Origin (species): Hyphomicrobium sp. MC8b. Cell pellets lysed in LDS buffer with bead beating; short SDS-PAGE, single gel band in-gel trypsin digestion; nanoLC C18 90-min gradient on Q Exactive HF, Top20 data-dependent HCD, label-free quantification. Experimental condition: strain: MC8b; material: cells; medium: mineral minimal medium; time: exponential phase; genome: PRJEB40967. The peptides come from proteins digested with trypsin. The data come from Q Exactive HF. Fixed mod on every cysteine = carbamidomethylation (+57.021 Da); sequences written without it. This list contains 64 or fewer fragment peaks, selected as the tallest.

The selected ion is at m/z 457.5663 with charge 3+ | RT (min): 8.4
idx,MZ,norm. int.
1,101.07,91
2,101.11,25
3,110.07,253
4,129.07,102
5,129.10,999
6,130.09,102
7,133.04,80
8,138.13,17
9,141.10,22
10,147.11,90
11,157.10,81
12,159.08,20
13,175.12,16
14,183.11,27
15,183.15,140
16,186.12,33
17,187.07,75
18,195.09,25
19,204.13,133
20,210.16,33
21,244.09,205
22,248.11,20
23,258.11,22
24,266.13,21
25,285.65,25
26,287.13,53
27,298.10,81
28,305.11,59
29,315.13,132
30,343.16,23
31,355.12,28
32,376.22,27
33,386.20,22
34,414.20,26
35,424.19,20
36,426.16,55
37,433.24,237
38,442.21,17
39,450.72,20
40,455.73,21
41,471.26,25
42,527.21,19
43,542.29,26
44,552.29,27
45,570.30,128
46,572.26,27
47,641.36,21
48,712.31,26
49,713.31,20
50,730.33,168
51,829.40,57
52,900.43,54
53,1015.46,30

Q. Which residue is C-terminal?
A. Lysine, symbol K.

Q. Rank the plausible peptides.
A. KVGADAVCHGATGK [very strong]

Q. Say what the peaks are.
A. 147.11 -> y1, 204.13 -> y2, 376.22 -> y4, 433.24 -> y5, 570.30 -> y6, 285.65 -> y6++, 730.33 -> y7, 829.40 -> y8, 900.43 -> y9, 450.72 -> y9++, 1015.46 -> y10, 572.26 -> y12++, 471.26 -> b5, 542.29 -> b6, 641.36 -> b7, 129.10 -> y1-H2O, 130.09 -> y1-NH3, 186.12 -> y2-H2O, 552.29 -> y6-H2O, 712.31 -> y7-H2O, 713.31 -> y7-NH3, 442.21 -> y9-NH3++, 210.16 -> b2-H2O, 101.11 -> a1, 244.09 -> internal-GAD, 258.11 -> internal-ADA, 266.13 -> internal-HGA, 287.13 -> internal-GATG, 315.13 -> internal-GADA, 343.16 -> internal-VGAD, 355.12 -> internal-CHG, 426.16 -> internal-CHGA, 110.07 -> imm. H, 133.04 -> imm. C(cam)

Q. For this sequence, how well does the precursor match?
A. Error -0.1 ppm vs. calculated m/z 457.5664.

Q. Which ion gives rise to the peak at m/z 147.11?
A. The ion observed at m/z 147.11 is y1. It represents the last residue (K), charge 1+.

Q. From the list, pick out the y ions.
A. y1, y2, y4, y5, y6, y7, y8, y9, y10 and y12.